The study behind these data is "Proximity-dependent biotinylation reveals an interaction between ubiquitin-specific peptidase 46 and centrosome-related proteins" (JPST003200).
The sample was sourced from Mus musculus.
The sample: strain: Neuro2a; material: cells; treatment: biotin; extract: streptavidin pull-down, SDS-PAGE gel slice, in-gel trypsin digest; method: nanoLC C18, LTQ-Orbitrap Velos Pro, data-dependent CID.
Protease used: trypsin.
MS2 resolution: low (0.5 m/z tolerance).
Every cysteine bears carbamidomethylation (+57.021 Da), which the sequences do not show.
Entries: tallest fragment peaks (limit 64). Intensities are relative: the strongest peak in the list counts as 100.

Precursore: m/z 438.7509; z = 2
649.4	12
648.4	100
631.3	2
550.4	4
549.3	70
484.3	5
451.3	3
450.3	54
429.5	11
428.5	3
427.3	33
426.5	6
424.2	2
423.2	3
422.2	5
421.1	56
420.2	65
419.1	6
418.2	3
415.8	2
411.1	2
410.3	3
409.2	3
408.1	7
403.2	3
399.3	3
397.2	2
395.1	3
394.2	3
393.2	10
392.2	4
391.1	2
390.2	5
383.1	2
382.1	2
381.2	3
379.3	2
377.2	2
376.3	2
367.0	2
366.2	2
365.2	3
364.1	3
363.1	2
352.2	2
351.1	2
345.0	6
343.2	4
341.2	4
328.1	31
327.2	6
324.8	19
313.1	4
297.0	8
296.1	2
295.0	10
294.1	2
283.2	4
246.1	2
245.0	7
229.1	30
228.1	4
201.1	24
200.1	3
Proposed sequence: N(+0.98)IVVGFAR, 99%
Modifications: deamidation on N1 | Chemical formula: C40H65N11O11 | Precursor error: +0.8 ppm | Matched intensity: 60% | From protein: Propionyl-CoA carboxylase beta chain, mitochondrial (Pccb, Q99MN9) | Location: 341-348 | Species: Mus musculus | Measured neutral mass: 875.487 Da
Annotated peaks:
a2	201.1
y2-H2O	228.1
b2	229.1
y6++	324.8
b3	328.1
y3-NH3	376.3
y3	393.2
y3 isotope	394.2
b4	427.3
precursor-H2O++	429.5
y4	450.3
y4 isotope	451.3
b5	484.3
y5	549.3
y5 isotope	550.4
b6	631.3
y6	648.4
y6 isotope	649.4